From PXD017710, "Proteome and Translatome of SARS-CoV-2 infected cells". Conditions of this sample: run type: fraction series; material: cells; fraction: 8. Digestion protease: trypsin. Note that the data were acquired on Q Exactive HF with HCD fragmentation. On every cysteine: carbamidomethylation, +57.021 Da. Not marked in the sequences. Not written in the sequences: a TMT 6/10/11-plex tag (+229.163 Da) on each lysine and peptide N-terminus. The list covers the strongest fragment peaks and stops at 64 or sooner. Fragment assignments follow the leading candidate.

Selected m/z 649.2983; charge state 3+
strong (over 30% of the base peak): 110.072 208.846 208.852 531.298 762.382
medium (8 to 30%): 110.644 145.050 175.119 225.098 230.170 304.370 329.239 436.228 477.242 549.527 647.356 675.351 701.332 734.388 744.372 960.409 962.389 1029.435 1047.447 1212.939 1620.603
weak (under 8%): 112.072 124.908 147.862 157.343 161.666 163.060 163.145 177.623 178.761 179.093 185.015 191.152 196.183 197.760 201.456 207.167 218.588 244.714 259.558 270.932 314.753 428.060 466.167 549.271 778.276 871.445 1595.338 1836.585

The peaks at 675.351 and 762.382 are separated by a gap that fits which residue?
A gap of 87.031 fits serine (S), residue mass 87.032.

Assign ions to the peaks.
y1 175.119, y5 477.242, y7 701.332, y10 960.409, y11 1047.447, b1 329.239, b3 531.298, b5 675.351, b6 762.382, y11-H2O 1029.435, b6-H2O 744.372, a5 647.356, a6 734.388, int SH 225.098, H immonium 110.072, cleaved tag 230.170

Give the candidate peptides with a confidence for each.
VSDSGSHSGSDSHSGASR, probability 0.99

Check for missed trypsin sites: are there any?
Missed sites: 0.

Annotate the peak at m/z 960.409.
Ion: y10. m/z: 960.409. Corresponds to the last 10 residues (GSDSHSGASR), charge 1+.

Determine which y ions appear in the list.
y1, y5, y7, y10 and y11.